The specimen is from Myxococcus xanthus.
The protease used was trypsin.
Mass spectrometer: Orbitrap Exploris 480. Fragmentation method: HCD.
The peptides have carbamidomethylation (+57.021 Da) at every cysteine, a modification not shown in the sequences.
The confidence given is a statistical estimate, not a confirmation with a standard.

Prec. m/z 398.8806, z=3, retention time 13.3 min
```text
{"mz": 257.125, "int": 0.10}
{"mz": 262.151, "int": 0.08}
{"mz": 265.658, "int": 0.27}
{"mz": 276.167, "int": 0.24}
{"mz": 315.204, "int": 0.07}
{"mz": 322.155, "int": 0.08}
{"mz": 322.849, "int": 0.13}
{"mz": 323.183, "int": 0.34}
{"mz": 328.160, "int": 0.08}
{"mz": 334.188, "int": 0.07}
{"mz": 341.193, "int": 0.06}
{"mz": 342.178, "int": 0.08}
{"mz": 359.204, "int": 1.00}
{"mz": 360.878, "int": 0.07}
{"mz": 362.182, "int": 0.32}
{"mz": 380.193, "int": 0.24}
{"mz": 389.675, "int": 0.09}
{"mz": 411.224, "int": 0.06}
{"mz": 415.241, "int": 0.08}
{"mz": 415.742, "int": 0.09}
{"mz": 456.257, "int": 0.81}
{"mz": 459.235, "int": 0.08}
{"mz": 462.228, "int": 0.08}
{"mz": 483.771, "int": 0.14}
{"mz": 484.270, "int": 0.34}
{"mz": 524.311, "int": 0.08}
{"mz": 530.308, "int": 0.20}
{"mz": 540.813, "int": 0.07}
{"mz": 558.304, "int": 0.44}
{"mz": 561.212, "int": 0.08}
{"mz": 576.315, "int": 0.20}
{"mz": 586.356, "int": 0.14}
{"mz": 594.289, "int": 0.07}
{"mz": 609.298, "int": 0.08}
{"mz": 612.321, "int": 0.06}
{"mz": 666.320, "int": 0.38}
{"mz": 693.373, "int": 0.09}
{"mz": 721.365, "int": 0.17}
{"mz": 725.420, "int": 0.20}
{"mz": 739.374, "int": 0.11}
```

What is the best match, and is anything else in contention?
EIHPVYPPSR
Conf.: confident, 99%

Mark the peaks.
262.151 (y2) | 359.204 (y3) | 456.257 (y4) | 380.193 (b3) | 576.315 (b5) | 739.374 (b6) | 341.193 (y3-18) | 342.178 (y3-17) | 362.182 (b3-18) | 459.235 (b4-18) | 558.304 (b5-18) | 721.365 (b6-18) | 334.188 (int HPV)

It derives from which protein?
Large ribosomal subunit protein bL31 (rpmE, Q1D230), residues 4 to 13.

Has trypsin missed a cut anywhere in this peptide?
Zero.

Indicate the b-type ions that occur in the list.
b3, b5 and b6.

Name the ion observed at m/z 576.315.
The m/z 576.315 peak is b5, meaning the first 5 residues (EIHPV), charge 1+.